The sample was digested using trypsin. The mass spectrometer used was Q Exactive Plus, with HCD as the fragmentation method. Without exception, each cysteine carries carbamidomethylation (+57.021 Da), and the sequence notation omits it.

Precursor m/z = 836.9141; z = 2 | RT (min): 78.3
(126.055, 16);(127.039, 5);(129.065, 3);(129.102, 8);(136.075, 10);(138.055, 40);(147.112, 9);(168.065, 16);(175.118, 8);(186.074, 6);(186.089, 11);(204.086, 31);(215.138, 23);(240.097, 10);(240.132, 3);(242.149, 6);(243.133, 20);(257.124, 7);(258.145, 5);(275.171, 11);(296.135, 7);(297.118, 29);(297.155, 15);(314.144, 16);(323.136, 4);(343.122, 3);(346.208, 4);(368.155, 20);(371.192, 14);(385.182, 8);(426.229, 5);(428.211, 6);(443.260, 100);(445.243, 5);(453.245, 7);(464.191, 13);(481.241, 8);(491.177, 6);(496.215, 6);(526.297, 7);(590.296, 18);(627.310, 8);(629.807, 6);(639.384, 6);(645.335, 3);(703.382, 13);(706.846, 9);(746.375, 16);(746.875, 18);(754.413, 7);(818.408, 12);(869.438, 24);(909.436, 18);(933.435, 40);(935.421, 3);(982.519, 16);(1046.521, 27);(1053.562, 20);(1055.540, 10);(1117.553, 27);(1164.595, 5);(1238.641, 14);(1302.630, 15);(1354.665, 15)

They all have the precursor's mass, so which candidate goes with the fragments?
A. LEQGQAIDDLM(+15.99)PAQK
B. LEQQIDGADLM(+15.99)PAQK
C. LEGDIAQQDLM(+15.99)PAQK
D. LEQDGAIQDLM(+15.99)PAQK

Best fit: A
Matches (b and y ions) = 15 for A, 10 for B, 8 for C and 10 for D.

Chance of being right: 0.99
Matched peaks:
443.260 → y4
933.435 → y8
1046.521 → y9
1117.553 → y10
869.438 → y8-CH4SO
215.138 → a2
1053.562 → y10-CH4SO
243.133 → b2
590.296 → y5
314.144 → QGQ internal
982.519 → y9-CH4SO
1302.630 → y12
297.155 → PAQ internal
1238.641 → y12-CH4SO
371.192 → b3
703.382 → y6
818.408 → y7
275.171 → y2
147.112 → y1
706.846 → y13-H2O^2
129.102 → y1-H2O
385.182 → QGQA internal
627.310 → b6
526.297 → y5-CH4SO
257.124 → GQA internal
491.177 → DDLM(+15.99) internal
428.211 → b4
639.384 → y6-CH4SO
258.145 → y2-NH3
426.229 → y4-NH3
346.208 → y3